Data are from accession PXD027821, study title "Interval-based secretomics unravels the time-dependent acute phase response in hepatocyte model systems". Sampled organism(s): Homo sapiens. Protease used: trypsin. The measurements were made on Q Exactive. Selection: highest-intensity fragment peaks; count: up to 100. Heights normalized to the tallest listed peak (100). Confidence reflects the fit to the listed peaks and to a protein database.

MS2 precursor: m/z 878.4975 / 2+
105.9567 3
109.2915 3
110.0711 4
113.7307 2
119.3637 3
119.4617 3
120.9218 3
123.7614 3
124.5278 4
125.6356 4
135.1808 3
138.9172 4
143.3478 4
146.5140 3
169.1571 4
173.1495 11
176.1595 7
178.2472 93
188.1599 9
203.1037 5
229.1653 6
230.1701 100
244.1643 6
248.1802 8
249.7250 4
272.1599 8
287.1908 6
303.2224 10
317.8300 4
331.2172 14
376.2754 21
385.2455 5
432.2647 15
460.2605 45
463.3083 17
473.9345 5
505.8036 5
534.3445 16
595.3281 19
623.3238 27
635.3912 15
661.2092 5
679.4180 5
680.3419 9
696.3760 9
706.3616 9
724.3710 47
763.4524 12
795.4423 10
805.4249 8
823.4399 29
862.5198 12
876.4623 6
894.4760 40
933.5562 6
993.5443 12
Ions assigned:
* 376.2754 = y1 +K[TMT6plex]
* 463.3083 = y2 +S
* 534.3445 = y3 +A
* 635.3912 = y4 +T
* 763.4524 = y5 +Q
* 862.5198 = y6 +V
* 933.5562 = y7 +A
* 331.2172 = b1 +[TMT6plex]-T
* 460.2605 = b2 +E
* 623.3238 = b3 +Y
* 724.3710 = b4 +T
* 823.4399 = b5 +V
* 894.4760 = b6 +A
* 993.5443 = b7 +V
* 706.3616 = b4-H2O
* 805.4249 = b5-H2O
* 876.4623 = b6-H2O
* 303.2224 = a1
* 432.2647 = a2
* 595.3281 = a3
* 696.3760 = a4
* 795.4423 = a5
* 272.1599 = TVA internal
* 230.1701 = cleaved tag
Best hit: [TMT6plex]-TEYTVAVQTASK[TMT6plex]
Conf.: 99%
Mods: a TMT 6/10/11-plex tag on the N-terminus and a TMT 6/10/11-plex tag on K12
Monoisotopic mass: 1754.9820 Da
Precursor error: -0.9 ppm
Share of listed intensity explained: 68%
Cleavages seen: 11 of 11
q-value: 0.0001
Protein: Phytanoyl-CoA hydroxylase-interacting protein-like (PHYHIPL, Q96FC7)
Organism: Homo sapiens
Observed mass: 1754.980 Da
Order taken from the database: none